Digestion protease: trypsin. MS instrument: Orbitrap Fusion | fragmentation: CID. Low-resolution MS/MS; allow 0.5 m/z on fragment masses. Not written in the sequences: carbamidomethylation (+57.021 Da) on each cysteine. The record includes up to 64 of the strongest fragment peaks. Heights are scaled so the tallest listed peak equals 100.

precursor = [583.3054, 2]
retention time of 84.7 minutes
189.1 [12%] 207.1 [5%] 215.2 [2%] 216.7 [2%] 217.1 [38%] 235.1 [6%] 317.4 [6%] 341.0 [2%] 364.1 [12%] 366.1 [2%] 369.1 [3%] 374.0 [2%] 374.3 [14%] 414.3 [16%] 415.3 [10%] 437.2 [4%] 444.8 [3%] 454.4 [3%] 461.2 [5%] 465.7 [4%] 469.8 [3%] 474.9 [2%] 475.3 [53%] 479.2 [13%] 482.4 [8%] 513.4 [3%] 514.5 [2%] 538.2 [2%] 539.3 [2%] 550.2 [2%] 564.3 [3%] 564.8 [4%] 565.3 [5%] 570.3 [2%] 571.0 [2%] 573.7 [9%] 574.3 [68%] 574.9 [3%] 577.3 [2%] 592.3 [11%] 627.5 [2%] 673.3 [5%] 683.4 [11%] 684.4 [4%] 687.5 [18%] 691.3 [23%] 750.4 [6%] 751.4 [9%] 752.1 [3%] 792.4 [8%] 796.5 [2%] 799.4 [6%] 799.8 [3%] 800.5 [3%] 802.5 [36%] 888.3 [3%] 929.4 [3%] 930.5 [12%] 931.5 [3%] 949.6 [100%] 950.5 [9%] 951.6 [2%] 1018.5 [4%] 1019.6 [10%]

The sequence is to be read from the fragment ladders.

For the precursor at m/z 583.3054 in charge state 2+, the neutral mass is 1164.596 Da.

y ions, from the C-terminus, starting at water plus a proton (19.018):
y 317.4: +298.4 = unidentified residues
y 374.3: +56.9 = G
y 475.3: +101.0 = T
y 687.5: +212.2 = possibly D + P, or L/I + V (order not shown)
y 802.5: +115.0 = D
y 949.6: +147.1 = F
MH+ exceeds the last y ion by 216.0, corresponding to possibly D + T, or E + S (order not shown)

Stepping through the b ions from the N-terminus, beginning from a proton (1.007):
b2 217.1: +216.1 = possibly D + T, or E + S (order not shown)
b3 364.1: +147.0 = F
b4 479.2: +115.1 = D
b5 592.3: +113.1 = L/I
b6 691.3: +99.0 = V
b7 792.4: +101.1 = T
b 1019.6: +227.2 = possibly A + R, or K/Q + V, or L/I + N (order not shown)
Gap from the last b ion to MH+ - H2O: 128.0 = K/Q

b 1019.6 plus y 317.4 differs from the neutral mass plus two protons by 170.4 = possibly A + V, or G + L/I (order not shown)

Putting the steps together: {216.1}FDLVTG{170.4}(K/Q). This is not a full sequence. L is written for L/I.

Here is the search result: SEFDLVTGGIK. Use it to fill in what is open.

SE accounts for the 216.1 gap (calc. 216.075).
GI accounts for the 170.4 gap (calc. 170.106).
Whole peptide: calculated 1164.603 Da, measured 1164.596.

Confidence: secure, 99%
Peak identities:
317.4 y3
374.3 y4
475.3 y5
687.5 y7
802.5 y8
949.6 y9
217.1 b2
364.1 b3
479.2 b4
592.3 b5
691.3 b6
792.4 b7
1019.6 b10
461.2 b4-H2O
673.3 b6-H2O
888.3 b9-H2O
189.1 a2
564.3 a5
950.5 y9 iso1